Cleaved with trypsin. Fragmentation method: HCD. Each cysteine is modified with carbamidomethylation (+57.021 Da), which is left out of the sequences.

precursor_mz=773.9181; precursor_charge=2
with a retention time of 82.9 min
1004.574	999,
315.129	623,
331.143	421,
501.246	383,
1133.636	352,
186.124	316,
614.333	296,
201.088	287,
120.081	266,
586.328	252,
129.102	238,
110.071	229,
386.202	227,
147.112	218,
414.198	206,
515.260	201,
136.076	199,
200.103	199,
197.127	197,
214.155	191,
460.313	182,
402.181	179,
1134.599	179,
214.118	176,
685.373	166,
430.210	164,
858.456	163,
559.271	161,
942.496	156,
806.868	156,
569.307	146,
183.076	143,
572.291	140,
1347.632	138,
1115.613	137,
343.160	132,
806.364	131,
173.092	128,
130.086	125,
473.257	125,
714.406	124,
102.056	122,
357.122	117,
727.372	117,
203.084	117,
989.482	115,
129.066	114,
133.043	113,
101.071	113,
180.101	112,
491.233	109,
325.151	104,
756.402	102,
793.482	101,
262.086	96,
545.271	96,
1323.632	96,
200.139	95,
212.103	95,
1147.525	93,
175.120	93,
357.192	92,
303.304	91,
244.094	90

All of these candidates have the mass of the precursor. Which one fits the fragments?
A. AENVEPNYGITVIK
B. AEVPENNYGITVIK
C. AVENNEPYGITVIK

Answer A: AENVEPNYGITVIK. Looking at matched b and y ions, we get 7 for A, 4 for B and 5 for C.

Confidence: 0.90
Labelled peaks: immonium E = 102.056, y1-H2O = 129.102, y1-NH3 = 130.086, immonium Y = 136.076, y1 = 147.112, a2 = 173.092, b2-H2O = 183.076, b2 = 201.088, b3 = 315.129, internal-ENV-H2O = 325.151, internal-ENV = 343.160, a4 = 386.202, b4 = 414.198, y4 = 460.313, internal-PNYGI = 545.271, y7 = 793.482, y9 = 1004.574, y10-H2O = 1115.613